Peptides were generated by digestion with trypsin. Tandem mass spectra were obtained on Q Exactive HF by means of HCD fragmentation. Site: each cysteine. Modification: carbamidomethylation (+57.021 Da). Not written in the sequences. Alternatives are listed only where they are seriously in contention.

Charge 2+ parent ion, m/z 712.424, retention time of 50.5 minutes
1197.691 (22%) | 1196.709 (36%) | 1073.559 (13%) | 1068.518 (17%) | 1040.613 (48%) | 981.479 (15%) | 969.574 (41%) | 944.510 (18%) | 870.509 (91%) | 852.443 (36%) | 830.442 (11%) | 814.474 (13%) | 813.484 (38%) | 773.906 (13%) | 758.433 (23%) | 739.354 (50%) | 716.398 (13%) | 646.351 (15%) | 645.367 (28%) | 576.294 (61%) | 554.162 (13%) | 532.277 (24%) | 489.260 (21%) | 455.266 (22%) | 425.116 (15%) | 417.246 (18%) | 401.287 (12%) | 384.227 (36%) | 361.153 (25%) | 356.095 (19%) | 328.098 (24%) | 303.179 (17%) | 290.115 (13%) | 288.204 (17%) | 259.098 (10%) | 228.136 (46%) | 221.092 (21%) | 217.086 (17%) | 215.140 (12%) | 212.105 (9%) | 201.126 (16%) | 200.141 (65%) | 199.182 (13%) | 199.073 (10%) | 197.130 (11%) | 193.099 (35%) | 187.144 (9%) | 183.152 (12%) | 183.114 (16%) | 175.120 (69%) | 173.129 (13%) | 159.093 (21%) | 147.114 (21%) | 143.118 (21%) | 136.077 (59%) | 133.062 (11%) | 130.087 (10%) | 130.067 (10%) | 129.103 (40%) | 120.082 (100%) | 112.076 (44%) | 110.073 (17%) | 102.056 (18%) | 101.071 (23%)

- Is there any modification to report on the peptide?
  Yes, record formylation on K3.

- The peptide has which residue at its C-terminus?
  Arginine (R)

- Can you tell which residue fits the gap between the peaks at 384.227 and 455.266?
  They sit 71.039 apart, and that matches alanine (A) (residue mass 71.037).

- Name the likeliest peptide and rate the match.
  1. NIK[+27.9949]AVGPSLDLLR, 0.90

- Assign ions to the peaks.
  175.120 (y1), 200.141 (a2), 228.136 (b2), 288.204 (y2), 384.227 (b3), 401.287 (y3), 455.266 (b4), 813.484 (y7), 870.509 (y8), 969.574 (y9), 1040.613 (y10), 1196.709 (y11)

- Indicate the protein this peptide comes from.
  Protein FAM151A (FAM151A, Q8WW52), residues 146 to 158.

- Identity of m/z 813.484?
  m/z 813.484 is identified as y7, representing the last 7 residues (PSLDLLR), charge 1+.

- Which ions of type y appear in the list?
  y1, y2, y3, y7, y8, y9, y10 and y11.

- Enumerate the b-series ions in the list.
  b2, b3 and b4.